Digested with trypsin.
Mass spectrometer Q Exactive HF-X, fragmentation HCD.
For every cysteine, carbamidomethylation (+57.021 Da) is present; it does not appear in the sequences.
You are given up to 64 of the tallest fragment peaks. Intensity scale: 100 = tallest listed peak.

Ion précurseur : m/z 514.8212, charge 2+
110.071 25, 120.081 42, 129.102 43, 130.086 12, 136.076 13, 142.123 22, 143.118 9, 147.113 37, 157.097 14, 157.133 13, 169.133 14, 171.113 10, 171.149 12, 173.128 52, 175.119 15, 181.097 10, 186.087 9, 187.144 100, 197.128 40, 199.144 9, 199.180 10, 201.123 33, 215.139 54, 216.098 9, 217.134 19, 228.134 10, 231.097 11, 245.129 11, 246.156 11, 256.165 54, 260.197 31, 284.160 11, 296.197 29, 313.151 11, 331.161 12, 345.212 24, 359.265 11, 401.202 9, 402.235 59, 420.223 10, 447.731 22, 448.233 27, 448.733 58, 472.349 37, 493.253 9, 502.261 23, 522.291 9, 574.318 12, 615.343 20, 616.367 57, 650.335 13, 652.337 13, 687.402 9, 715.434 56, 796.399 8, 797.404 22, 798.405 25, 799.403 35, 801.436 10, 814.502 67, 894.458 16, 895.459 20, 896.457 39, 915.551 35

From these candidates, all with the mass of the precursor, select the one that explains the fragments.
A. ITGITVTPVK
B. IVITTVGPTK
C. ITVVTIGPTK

Answer: C
In terms of matched b and y ions, the counts are 4 for A, 4 for B and 8 for C.

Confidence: confident, 99%
Identified fragments:
187.144: a2
814.502: y8
402.235: y4
616.367: y6
715.434: y7
215.139: b2
129.102: y1-18
197.128: b2-18
147.113: y1
915.551: y9
296.197: b3-18
345.212: y3
130.086: y1-17